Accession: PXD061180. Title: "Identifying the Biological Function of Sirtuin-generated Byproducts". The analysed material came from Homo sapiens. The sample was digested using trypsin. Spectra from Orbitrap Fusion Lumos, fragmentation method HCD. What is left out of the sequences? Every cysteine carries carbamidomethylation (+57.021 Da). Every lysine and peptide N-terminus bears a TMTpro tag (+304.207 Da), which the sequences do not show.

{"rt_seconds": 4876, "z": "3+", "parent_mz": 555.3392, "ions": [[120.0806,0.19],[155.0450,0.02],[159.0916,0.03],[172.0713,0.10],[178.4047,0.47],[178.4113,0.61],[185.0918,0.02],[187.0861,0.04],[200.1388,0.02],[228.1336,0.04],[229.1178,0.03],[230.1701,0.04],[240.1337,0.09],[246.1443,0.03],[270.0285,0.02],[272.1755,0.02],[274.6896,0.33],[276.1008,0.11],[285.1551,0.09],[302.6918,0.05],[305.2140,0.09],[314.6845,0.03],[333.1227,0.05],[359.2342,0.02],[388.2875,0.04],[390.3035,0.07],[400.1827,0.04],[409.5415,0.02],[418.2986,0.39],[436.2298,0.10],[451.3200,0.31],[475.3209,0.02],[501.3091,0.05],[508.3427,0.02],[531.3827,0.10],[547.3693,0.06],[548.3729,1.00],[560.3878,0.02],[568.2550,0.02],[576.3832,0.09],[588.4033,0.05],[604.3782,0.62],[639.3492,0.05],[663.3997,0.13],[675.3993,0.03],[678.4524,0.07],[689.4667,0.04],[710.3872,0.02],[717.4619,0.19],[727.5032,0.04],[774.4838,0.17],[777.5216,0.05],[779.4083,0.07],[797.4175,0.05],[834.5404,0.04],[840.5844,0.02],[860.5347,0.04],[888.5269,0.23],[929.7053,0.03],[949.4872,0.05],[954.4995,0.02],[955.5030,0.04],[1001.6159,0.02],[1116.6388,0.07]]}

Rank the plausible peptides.
- LWIGNLDPK, probability 99%

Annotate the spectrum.
y2 at 548.37; b2 at 604.38; b1 at 418.30; y2(2+) at 274.69; y1 at 451.32; b5 at 888.53; b3 at 717.46; b4 at 774.48; y3 at 663.40; int(GN) at 172.07; int(IGN) at 285.16; tag ion at 305.21; a2 at 576.38; a1 at 390.30; b7 at 1116.64; int(NL) at 228.13; a5 at 860.53; a3 at 689.47; int(GNLD) at 400.18; int(LD) at 229.12; imm W at 159.09; b6 at 1001.62; int(NL-CO) at 200.14

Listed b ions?
b1, b2, b3, b4, b5, b6 and b7.